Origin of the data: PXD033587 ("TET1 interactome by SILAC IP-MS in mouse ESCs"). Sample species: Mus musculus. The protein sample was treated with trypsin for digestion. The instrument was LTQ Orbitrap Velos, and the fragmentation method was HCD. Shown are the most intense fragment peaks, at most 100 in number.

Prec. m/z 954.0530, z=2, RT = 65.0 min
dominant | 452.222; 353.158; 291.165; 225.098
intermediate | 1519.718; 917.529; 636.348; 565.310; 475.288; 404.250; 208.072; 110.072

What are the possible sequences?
{"SHQVLAQLLDTLLAIGSK": 0.99}

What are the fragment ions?
Imm-H = 110.072, b2 = 225.098, y3 = 291.165, b3 = 353.158, y4 = 404.250, b4 = 452.222, y5 = 475.288, b5 = 565.310, b6 = 636.348, y9 = 917.529